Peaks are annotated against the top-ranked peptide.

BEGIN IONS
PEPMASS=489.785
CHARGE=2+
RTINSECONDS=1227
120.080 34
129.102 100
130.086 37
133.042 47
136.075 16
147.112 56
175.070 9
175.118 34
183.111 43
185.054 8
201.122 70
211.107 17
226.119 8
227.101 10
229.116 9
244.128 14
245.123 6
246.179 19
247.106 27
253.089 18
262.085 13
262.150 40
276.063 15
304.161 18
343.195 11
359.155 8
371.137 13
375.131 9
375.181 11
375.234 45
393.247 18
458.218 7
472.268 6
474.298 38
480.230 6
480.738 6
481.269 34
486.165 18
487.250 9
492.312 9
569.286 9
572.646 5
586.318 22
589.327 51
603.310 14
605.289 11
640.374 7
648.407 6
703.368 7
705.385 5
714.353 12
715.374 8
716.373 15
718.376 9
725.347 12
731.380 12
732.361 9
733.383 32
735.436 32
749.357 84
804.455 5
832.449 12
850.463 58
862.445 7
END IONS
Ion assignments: immonium F (120.080) | y_1-H2O (129.102) | y_1-NH3 (130.086) | y_1 (147.112) | b_2-H2O (226.119) | b_2-NH3 (227.101) | b_2 (244.128) | y_2 (246.179) | internal SGVV (343.195) | internal DSGV (359.155) | y_3-H2O (375.234) | y_3 (393.247) | prec-NH3++ (481.269) | b_5 (487.250) | y_4 (492.312) | b_6-NH3 (569.286) | b_6 (586.318) | y_6 (648.407) | a_7 (705.385) | b_7-H2O (715.374) | b_7 (733.383) | y_7 (735.436) | a_8 (804.455) | b_8 (832.449) | y_8 (850.463)
Match: KDSGVVFVK (99%)
PTMs: none
Calculated mass: 977.5546 Da
Share of listed intensity explained: 44%
Bond coverage: 7 of 8
Protein match: Mitotic checkpoint serine/threonine-protein kinase bub-1 (bub-1, Q21776)
Neutral mass: 977.555 Da
Residues the ladder does not order: G4-V5

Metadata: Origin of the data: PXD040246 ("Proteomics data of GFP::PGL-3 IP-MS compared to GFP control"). The material is from Caenorhabditis elegans. Recorded for this sample: material: embryos; treatment: heat stress (26 °C); extract: GFP-Trap immunoprecipitation. The digesting enzyme was trypsin. Tandem mass spectra were obtained on Orbitrap Exploris 480 by means of HCD fragmentation.